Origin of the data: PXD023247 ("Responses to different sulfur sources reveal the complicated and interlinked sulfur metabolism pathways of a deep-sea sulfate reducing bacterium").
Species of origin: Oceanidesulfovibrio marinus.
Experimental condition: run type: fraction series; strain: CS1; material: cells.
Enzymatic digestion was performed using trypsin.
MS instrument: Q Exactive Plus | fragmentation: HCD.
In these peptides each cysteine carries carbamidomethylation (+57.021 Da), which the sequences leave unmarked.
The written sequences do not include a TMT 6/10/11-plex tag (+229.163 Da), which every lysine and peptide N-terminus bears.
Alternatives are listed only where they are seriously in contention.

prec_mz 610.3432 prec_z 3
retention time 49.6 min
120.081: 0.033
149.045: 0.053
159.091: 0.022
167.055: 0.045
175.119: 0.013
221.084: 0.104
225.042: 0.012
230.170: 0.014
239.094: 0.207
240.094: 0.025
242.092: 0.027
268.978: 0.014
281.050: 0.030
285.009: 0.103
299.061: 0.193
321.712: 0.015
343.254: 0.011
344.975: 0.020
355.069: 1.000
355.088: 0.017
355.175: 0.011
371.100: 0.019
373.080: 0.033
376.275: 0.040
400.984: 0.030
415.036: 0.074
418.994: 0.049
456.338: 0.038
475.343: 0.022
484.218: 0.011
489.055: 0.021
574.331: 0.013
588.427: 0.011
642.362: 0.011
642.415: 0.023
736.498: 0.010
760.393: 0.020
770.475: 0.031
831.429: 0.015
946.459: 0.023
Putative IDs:
- LLWQIDAGETQGIR [0.90]
Chemical formula: C79[13C]4H134N21[15N]O24
Share of listed intensity explained: 9%
Bonds covered: 9 of 13
Measured neutral mass: 1828.008 Da
Ions assigned:
120.081: 0.033 (?)
149.045: 0.053 (?)
159.091: 0.022 (W immonium)
167.055: 0.045 (?)
175.119: 0.013 (y1)
221.084: 0.104 (?)
225.042: 0.012 (?)
230.170: 0.014 (whole tag)
239.094: 0.207 (?)
240.094: 0.025 (?)
242.092: 0.027 (?)
268.978: 0.014 (?)
281.050: 0.030 (?)
285.009: 0.103 (?)
299.061: 0.193 (?)
321.712: 0.015 (?)
343.254: 0.011 (b1)
344.975: 0.020 (?)
355.069: 1.000 (?)
355.088: 0.017 (?)
355.175: 0.011 (?)
371.100: 0.019 (?)
373.080: 0.033 (?)
376.275: 0.040 (?)
400.984: 0.030 (?)
415.036: 0.074 (?)
418.994: 0.049 (?)
456.338: 0.038 (b2)
475.343: 0.022 (?)
484.218: 0.011 (?)
489.055: 0.021 (?)
574.331: 0.013 (y5)
588.427: 0.011 (?)
642.362: 0.011 (?)
642.415: 0.023 (b3)
736.498: 0.010 (?)
760.393: 0.020 (y7)
770.475: 0.031 (b4)
831.429: 0.015 (y8)
946.459: 0.023 (y9)